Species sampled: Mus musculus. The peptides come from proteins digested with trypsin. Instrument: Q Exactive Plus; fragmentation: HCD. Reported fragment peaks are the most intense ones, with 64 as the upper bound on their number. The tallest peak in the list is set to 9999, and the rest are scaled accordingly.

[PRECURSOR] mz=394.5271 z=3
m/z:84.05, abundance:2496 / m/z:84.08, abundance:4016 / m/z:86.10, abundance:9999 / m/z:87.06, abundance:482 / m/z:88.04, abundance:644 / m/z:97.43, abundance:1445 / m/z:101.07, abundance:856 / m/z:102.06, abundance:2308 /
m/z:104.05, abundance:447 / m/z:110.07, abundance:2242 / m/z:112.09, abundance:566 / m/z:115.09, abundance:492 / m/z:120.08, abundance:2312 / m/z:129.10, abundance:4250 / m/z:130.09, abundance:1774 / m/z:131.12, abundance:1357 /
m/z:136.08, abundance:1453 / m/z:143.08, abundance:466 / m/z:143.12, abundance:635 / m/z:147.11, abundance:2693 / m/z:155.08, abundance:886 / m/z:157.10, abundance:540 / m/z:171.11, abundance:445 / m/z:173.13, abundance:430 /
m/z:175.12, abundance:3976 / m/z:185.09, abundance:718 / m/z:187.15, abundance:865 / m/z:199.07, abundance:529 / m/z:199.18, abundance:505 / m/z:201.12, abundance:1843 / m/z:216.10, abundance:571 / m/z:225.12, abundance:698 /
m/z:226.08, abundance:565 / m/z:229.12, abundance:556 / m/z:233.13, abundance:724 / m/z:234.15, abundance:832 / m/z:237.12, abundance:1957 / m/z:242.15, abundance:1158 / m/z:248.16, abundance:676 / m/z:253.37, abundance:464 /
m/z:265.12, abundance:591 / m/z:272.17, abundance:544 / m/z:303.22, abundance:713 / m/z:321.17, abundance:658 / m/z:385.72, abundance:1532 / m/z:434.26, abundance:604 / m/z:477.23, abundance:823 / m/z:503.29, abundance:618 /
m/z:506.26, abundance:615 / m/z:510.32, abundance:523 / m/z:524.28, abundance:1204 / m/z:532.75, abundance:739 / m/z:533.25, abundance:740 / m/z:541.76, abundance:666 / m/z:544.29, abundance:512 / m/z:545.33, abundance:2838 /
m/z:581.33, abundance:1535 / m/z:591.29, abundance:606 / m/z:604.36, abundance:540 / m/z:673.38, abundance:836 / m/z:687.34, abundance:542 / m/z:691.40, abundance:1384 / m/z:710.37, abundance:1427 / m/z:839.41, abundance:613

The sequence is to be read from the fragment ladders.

Since the precursor at m/z 394.5271 has charge 3+, its neutral mass is 1180.559 Da.

y series, C-terminal residue first, counted from water plus a proton (19.018):
y1 175.12: +156.10 = R
y2 303.22: +128.10 = K
y3 434.26: +131.04 = M
y4 581.33: +147.07 = F
y5 710.37: +129.04 = E
y6 839.41: +129.04 = E
Interval from the last y ion to the full peptide (MH+): 342.16 = an open gap

These steps get as far as [342.16 Da]EEFMKR, leaving the gaps open.

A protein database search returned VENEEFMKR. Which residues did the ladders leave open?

342.16: VEN, 342.154 by calculation
Calculated mass 1180.555 Da; observed 1180.559 Da.

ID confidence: 99%
Peak labels: {"175.12": "y1", "303.22": "y2", "434.26": "y3", "581.33": "y4", "710.37": "y5", "839.41": "y6", "477.23": "y7^2", "541.76": "y8^2", "229.12": "b2", "532.75": "y8-H2O^2", "201.12": "a2", "84.05": "immonium E-H2O", "84.08": "immonium K-NH3", "87.06": "immonium N", "102.06": "immonium E", "104.05": "immonium M", "112.09": "immonium R-NH3", "120.08": "immonium F", "533.25": "y8-H2O^2 iso1"}